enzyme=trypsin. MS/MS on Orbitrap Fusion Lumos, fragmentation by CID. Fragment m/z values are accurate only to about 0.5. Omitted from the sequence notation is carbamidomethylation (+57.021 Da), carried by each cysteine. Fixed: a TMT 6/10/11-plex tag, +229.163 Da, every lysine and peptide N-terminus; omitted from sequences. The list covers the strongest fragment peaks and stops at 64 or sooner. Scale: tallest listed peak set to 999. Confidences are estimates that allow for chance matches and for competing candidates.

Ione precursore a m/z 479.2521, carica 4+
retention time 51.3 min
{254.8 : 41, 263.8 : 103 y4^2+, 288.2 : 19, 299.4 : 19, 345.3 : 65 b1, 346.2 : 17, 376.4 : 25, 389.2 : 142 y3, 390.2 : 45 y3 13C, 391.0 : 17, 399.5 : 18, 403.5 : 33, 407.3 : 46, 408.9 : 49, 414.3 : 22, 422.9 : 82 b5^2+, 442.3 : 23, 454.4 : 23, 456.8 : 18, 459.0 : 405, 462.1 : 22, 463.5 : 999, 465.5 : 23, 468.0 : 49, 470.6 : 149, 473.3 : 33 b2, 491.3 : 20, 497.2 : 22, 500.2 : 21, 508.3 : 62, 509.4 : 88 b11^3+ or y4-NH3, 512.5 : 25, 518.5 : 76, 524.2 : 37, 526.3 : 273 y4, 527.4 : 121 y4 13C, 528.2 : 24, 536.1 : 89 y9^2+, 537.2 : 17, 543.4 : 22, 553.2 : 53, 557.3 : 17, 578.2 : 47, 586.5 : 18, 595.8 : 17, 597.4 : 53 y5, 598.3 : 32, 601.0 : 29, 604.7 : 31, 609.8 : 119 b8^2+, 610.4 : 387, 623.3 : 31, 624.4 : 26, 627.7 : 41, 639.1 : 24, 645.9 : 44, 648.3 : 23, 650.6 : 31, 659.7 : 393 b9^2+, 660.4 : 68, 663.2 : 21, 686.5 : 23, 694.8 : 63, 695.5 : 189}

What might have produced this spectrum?
DQM[Oxidation]SHLFNVAHTLR
Reliability: very high
Close rivals: none close

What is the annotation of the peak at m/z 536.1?
The ion observed at m/z 536.1 is y9^2+. It represents the last 9 residues (LFNVAHTLR), charge 2+.

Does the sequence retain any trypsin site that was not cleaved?
No, none.